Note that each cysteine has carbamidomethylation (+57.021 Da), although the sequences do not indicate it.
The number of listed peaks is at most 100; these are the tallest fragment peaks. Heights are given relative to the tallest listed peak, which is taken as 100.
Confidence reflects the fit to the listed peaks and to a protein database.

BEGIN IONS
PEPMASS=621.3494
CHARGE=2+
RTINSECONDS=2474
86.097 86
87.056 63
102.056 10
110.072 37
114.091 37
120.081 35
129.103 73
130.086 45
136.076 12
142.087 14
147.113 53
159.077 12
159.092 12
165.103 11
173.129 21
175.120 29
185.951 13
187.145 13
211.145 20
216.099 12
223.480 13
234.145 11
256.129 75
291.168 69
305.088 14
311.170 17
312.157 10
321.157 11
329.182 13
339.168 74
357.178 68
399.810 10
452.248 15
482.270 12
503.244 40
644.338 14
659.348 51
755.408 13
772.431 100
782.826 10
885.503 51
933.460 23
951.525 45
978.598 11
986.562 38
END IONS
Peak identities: {"147.113": "y1 +K", "234.145": "y2 +S", "291.168": "y3 +G", "503.244": "y5 +PD", "659.348": "y6 +R", "772.431": "y7 +I", "986.562": "y9 +TL", "142.087": "b1 +(fo)-I", "256.129": "b2 +N", "357.178": "b3 +T", "951.525": "b8", "129.103": "y1-H2O", "130.086": "y1-NH3", "755.408": "y7-NH3", "339.168": "b3-H2O", "452.248": "b4-H2O", "114.091": "a1", "329.182": "a3", "216.099": "internal NT", "482.270": "internal IRPD", "86.097": "L/I immonium", "87.056": "N immonium"}
Call: (fo)-INTLIRPDGSK (confidence 90%)
Modified residues: formylation on the N-terminus | Elemental formula: C53H92N16O18 | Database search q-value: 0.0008 | From protein: Large ribosomal subunit protein uL23 N-terminal domain-containing protein (SMACR_07091, A0A8S8ZJ41) | Residues: 123-133 | Residues the ladder does not order: P7-D8

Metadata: The sample analysed here came from Sordaria macrospora. Experimental condition: genotype: wild type; medium: SWG medium. Proteolytic enzyme: trypsin. Spectra were recorded on Q Exactive HF using HCD fragmentation.